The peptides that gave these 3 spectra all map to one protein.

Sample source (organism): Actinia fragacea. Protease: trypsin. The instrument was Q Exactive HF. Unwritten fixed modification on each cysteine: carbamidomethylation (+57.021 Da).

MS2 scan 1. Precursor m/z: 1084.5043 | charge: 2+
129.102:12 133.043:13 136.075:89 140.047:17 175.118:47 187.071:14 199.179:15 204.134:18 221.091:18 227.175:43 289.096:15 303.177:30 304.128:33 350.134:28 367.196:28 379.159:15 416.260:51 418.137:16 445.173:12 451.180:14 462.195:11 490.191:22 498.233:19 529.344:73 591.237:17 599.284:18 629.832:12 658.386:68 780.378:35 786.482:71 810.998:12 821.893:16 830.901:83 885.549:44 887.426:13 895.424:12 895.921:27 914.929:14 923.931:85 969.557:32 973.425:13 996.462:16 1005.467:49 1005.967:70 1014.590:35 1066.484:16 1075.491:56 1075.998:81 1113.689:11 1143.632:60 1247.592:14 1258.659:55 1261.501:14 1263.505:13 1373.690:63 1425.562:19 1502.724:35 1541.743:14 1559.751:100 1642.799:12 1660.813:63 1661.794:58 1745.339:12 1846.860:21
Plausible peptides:
#1 GTYGETGEDDEEVKELLQR (99%)
Fragment assignments: imm(Y) 136.08; y1 175.12; int(GE) 187.07; int(LL-CO) 199.18; int(YG) 221.09; int(LL) 227.18; y2 303.18; b3-H2O 304.13; int(YGE) 350.13; b4 379.16; y3 416.26; int(TYGE) 451.18; b5-H2O 490.19; y4 529.34; b6-H2O 591.24; y10 2+ 629.83; y5 658.39; y13 2+ 780.38; y6 786.48; y14-H2O 2+ 821.89; y14 2+ 830.90; y7 885.55; y15 2+ 895.42; y16-H2O 2+ 914.93; y16 2+ 923.93; y17-H2O 2+ 996.46; y17 2+ 1005.47; y17 2+ isotope 1005.97; y8 1014.59; precursor-H2O 2+ 1075.49; precursor-H2O 2+ isotope 1076.00; y9 1143.63; y10 1258.66; y11 1373.69; y12 1502.72; y13-H2O 1541.74; y13 1559.75; y14-H2O 1642.80; y16 1846.86

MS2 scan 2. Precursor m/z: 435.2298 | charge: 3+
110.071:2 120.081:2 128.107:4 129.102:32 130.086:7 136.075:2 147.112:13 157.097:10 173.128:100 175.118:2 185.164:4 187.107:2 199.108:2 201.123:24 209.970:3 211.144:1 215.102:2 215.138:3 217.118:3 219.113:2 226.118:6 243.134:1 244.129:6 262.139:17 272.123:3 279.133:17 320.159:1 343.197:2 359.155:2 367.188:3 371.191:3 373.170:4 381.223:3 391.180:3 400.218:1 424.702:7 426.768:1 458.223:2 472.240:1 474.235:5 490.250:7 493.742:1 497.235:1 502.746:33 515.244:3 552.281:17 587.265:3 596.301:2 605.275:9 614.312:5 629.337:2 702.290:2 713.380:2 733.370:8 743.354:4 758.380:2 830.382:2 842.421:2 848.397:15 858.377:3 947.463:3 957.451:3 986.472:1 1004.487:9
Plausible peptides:
#1 SLVGVDKDVEDK (99%)
Fragment assignments: y1-H2O 129.10; y1-NH3 130.09; y1 147.11; int(VG) 157.10; a2 173.13; int(VD-CO) 187.11; b2 201.12; int(VD) 215.10; y2-H2O 244.13; y2 262.14; int(GVD) 272.12; int(VDK) 343.20; int(DKD) 359.16; y6 2+ 367.19; int(VGVD) 371.19; y3-H2O 373.17; y3 391.18; int(GVDK) 400.22; y7 2+ 424.70; int(VDKD) 458.22; y4-H2O 472.24; y8 2+ 474.24; y4 490.25; y9-H2O 2+ 493.74; y9 2+ 502.75; y10 2+ 552.28; y5-H2O 587.27; y5 605.28; y6 733.37; y7-H2O 830.38; y7 848.40; y8 947.46; y9-H2O 986.47; y9 1004.49

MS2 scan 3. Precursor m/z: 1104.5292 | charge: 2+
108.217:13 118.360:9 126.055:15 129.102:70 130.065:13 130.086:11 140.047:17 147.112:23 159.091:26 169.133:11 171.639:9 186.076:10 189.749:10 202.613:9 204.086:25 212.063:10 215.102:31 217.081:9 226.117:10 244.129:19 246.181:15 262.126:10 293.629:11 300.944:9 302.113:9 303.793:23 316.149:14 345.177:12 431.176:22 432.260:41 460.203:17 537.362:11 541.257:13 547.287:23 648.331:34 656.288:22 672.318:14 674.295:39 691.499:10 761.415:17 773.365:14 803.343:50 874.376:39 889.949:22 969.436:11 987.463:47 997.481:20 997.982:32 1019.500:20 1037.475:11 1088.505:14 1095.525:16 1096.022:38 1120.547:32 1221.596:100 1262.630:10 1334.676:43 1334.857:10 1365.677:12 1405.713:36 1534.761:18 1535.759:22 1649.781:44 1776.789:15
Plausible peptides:
#1 VDTDKDEAITTEELTDWVK (99%)
Fragment assignments: y1-H2O 129.10; y1-NH3 130.09; y1 147.11; imm(W) 159.09; b2 215.10; int(DT) 217.08; int(DK) 244.13; y2 246.18; int(DW) 302.11; b3 316.15; int(TDK) 345.18; b4 431.18; y3 432.26; int(DTDK) 460.20; b5-H2O 541.26; y4 547.29; y5 648.33; b6-H2O 656.29; b6 674.30; y6 761.42; b7 803.34; b8 874.38; b9 987.46; y17 2+ 997.48; y17 2+ isotope 997.98; y8 1019.50; b10 1088.51; precursor-H2O 2+ 1095.53; precursor-NH3 2+ 1096.02; y9 1120.55; y10 1221.60; y11 1334.68; y12 1405.71; y13 1534.76; y13 isotope 1535.76; y14 1649.78; b16 1776.79

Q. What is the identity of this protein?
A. Reticulocalbin-3 (LOC116294961, A0A6P8HQ76, Actinia tenebrosa).

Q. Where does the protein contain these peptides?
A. VDTDKDEAITTEELTDWVK (81-99), SLVGVDKDVEDK (106-117), GTYGETGEDDEEVKELLQR (133-151).

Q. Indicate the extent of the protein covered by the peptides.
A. Coverage = 50/310 residues = 16%.